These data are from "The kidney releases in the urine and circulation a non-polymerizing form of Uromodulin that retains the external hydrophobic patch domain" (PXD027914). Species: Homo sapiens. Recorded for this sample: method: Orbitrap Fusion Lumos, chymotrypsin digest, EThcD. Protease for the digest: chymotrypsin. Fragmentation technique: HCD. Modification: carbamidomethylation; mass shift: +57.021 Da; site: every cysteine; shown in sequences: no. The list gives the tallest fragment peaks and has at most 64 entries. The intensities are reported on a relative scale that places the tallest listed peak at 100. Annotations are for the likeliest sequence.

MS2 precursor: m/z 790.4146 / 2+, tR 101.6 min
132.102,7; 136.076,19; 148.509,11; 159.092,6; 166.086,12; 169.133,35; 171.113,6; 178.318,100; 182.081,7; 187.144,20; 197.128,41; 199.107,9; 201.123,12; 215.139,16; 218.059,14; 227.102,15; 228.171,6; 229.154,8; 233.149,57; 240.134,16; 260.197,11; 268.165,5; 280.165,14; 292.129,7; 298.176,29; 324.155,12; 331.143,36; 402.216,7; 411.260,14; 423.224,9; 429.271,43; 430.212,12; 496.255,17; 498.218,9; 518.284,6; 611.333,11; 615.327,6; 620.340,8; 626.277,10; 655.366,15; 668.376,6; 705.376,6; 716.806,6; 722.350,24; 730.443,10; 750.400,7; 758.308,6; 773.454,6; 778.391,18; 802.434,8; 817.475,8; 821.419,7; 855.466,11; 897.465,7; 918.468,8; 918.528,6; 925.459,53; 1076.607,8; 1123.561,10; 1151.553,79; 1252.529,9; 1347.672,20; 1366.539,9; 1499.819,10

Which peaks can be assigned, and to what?
132.10	y1 +L
233.15	y2 +T
429.27	y4 +PV
655.37	y6 +PE
802.43	y7 +F
218.06	b2 +GC
331.14	b3 +L
430.21	b4 +V
615.33	b6 +KG
778.39	b7 +Y
925.46	b8 +F
1151.55	b10 +PE
1347.67	b12 +PV
215.14	y2-H2O
411.26	y4-H2O
402.22	a4
750.40	a7
897.47	a8
1123.56	a10
280.17	PVT-H2O internal
298.18	PVT internal
324.16	PEP internal
423.22	PEPV internal
496.26	KGYF internal
136.08	imm Y

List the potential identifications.
GCLVKGYFPEPVTL (confidence 0.99)

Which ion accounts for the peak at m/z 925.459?
Ion b8 is the peak at m/z 925.459: the first 8 residues (GCLVKGYF), charge 1+.

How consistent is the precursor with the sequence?
Since the calculated m/z is 790.4131, the error works out to +1.9 ppm.

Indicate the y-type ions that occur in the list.
y1, y2, y4, y6 and y7.

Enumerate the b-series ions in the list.
b2, b3, b4, b6, b7, b8, b10 and b12.